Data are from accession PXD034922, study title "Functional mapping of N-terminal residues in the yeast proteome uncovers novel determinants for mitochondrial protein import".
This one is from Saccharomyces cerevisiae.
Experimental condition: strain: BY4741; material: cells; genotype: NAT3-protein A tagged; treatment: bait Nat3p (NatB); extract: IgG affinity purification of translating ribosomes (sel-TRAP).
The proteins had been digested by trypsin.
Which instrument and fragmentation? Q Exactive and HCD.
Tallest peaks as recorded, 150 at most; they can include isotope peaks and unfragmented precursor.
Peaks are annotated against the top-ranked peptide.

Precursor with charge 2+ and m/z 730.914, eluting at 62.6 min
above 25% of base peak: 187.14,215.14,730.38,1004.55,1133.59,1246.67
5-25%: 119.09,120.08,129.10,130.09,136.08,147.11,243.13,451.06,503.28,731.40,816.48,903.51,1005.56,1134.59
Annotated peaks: 129.10 is y1-H2O | 130.09 is y1-NH3 | 147.11 is y1 | 187.14 is a2 | 215.14 is b2 | 243.13 is internal-LE | 503.28 is y4 | 816.48 is y7 | 903.51 is y8 | 1004.55 is y9 | 1005.56 is y9 iso1 | 1133.59 is y10 | 1134.59 is y10 iso1 | 1246.67 is y11
Match: TLLETSSLINELK, probability 0.99
Modifications: none
Cleavages seen: 7 of 12
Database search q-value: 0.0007
Source protein: Large ribosomal subunit protein bL12m (MNP1, P53163)
Location: 65-77
Organism: Saccharomyces cerevisiae
Neutral mass: 1459.813 Da
Residues whose order the peaks leave open: T1-L2, S7-I9, N10-L12